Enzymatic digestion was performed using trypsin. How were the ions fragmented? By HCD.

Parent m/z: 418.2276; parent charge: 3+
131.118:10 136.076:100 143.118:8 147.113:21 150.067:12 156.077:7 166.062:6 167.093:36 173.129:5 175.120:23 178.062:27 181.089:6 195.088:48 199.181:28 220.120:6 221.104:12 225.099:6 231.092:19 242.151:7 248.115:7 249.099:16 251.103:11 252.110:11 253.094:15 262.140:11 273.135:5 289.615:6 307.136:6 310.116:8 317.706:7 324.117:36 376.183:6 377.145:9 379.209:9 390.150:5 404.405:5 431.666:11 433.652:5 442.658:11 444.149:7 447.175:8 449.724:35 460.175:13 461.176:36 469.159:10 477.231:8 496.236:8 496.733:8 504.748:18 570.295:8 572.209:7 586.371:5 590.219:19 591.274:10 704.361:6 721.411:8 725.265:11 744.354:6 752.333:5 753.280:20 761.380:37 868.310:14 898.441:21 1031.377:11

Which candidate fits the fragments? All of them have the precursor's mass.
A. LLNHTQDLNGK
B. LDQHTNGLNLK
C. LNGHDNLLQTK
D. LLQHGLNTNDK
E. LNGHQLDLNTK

D. Series b and y, matched ions: 2 for A, 2 for B, 2 for C, 10 for D and 2 for E.

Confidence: very strong, 99%
Peak annotations: 761.38 y7+; 449.72 y8++; 199.18 a2+; 898.44 y8+; 147.11 y1+; 504.75 y9-H2O++; 262.14 y2+; 591.27 y5+; 379.21 internal-LQH; 570.30 y10++; 477.23 y4+; 376.18 y3+; 744.35 y7-NH3+; 704.36 y6+